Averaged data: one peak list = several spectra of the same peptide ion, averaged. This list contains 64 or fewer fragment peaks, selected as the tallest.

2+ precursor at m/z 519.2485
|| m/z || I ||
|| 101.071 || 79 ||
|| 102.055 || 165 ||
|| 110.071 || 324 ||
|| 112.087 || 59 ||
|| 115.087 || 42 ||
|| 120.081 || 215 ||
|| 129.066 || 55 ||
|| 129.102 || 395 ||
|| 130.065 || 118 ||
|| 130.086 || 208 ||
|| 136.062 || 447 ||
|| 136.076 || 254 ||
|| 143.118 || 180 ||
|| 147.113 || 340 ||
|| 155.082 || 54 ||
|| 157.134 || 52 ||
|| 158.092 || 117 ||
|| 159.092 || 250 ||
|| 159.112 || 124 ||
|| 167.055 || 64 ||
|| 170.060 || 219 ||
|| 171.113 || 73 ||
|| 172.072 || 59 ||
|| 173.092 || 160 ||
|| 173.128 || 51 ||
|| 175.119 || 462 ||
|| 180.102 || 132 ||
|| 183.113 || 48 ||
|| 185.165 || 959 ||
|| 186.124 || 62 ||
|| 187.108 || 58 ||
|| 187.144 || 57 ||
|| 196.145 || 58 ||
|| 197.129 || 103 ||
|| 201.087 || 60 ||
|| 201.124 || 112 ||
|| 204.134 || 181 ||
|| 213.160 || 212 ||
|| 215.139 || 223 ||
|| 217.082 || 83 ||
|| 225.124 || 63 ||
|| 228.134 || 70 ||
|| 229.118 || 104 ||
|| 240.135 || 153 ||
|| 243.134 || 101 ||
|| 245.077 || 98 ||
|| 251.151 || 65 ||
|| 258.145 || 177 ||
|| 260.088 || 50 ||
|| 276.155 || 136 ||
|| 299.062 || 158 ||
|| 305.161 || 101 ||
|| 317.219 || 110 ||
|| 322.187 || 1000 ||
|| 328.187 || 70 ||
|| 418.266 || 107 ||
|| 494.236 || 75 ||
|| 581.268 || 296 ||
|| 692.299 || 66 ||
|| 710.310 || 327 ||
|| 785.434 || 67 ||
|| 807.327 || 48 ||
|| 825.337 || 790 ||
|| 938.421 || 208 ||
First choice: VLDESGDFR 99%
PTMs: none
Formula: C44H68N12O17
Share of listed intensity explained: 49%
Cleavages seen: 7 of 8
Protein: Glutamate synthase [NADPH] large chain (gltB, P09831)
Taxon: Escherichia coli
Order not fixed by the main ion series: G6-D7
Fragment assignments:
- 102.055: imm(E)
- 112.087: imm(R-17)
- 120.081: imm(F)
- 158.092: y1-17
- 175.119: y1
- 185.165: a2
- 201.124: internal-LD-28
- 213.160: b2
- 217.082: internal-ES
- 229.118: internal-LD
- 245.077: internal-DE
- 260.088: internal-SGD
- 305.161: y2-17
- 322.187: y2
- 328.187: b3
- 494.236: y4
- 581.268: y5
- 692.299: y6-18
- 710.310: y6
- 807.327: y7-18
- 825.337: y7
- 938.421: y8

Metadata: Sample origin: Escherichia coli. Precursors were fragmented using HCD.